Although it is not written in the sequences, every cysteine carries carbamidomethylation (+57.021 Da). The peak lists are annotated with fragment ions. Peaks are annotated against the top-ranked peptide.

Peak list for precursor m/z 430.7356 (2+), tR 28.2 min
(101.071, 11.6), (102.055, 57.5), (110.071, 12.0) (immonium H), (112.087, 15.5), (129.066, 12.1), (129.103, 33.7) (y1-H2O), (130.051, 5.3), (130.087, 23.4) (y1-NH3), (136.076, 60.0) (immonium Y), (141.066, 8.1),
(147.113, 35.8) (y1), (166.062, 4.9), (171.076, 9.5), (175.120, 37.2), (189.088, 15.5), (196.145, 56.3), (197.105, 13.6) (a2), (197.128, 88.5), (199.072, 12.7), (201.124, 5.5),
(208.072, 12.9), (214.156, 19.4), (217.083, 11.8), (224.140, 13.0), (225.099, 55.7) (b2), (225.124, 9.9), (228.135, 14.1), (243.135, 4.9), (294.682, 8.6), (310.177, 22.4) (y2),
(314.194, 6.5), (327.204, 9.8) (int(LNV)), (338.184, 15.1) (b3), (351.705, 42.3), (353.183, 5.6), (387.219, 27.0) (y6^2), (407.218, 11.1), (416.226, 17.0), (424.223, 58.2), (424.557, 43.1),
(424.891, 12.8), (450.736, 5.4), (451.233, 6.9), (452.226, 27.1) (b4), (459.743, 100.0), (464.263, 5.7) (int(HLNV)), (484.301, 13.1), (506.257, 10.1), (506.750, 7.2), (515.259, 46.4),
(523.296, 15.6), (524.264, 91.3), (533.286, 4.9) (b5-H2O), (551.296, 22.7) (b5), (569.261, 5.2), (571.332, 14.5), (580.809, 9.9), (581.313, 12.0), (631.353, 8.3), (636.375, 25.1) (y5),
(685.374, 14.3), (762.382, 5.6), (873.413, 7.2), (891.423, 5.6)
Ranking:
- SHLNVYK	99%
Mods: none | Elemental formula: C39H61N11O11 | Theoretical neutral mass: 859.4552 Da | Precursor mass error: +1.7 ppm | Matched intensity: 28% | Species: Bombyx mori | Neutral mass: 859.457 Da

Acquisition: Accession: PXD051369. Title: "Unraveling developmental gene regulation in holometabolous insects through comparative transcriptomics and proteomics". Sample organism: Bombyx mori. Digestion enzyme: trypsin. Recorded with HCD fragmentation (instrument: Orbitrap Exploris 480).